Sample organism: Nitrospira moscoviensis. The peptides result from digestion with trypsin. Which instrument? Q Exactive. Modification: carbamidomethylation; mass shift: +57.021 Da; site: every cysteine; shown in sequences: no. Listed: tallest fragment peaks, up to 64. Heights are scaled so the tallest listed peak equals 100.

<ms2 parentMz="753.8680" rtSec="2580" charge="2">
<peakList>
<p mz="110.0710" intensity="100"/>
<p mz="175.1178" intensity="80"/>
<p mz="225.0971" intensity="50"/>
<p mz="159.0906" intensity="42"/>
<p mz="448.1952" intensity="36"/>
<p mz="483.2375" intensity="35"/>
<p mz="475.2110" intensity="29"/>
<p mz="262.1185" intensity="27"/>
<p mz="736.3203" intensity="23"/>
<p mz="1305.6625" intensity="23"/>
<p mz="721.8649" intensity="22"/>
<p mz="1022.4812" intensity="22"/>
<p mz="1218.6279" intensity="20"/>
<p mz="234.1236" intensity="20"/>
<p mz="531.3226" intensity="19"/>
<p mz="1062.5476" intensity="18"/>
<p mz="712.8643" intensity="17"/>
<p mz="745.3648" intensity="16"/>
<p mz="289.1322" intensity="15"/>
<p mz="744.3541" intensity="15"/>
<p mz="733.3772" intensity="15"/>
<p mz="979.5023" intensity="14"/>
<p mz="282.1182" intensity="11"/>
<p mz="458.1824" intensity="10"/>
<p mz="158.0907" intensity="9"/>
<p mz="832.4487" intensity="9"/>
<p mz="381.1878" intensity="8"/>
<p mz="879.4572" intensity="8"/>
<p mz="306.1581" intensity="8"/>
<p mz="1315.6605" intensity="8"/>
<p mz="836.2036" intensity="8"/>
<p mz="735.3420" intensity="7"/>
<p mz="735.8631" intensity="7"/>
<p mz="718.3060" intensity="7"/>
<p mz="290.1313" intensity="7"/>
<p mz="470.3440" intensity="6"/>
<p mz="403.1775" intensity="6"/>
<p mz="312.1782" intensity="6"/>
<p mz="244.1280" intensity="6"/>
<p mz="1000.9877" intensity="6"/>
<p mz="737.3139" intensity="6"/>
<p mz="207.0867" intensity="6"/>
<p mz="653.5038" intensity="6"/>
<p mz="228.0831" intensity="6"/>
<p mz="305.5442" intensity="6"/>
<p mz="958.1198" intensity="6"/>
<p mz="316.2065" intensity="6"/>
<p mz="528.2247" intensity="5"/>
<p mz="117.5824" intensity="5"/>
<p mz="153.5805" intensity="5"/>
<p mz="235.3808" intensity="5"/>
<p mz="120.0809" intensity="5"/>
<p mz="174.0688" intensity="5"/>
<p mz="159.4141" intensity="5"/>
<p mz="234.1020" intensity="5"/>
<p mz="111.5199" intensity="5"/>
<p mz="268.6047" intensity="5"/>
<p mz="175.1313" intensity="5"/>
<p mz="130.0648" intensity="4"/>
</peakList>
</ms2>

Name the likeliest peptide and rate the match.
HSGVM[Oxidation]FVSDVAVSR - 99%

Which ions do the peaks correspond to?
110.0710 = imm(H) | 120.0809 = imm(F) | 158.0907 = y(1)-NH3+ | 175.1178 = y(1)+ | 207.0867 = b(2)-H2O+ | 225.0971 = b(2)+ | 244.1280 = int SGV | 282.1182 = b(3)+ | 381.1878 = b(4)+ | 528.2247 = b(5)+ | 531.3226 = y(5)+ | 721.8649 = precursor-CH4SO++ | 733.3772 = y(7)+ | 832.4487 = y(8)+ | 1062.5476 = y(10)-CH4SO+

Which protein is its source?
Nitrogen regulatory protein P-II (NITMOv2_3003, A0A0K2GEN6), residues 81 to 94.

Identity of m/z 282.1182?
Assignment for m/z 282.1182: b(3)+, i.e. the first 3 residues (HSG), charge 1+.

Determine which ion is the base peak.
m/z 110.0710 corresponds to imm(H), i.e. the immonium ion of histidine.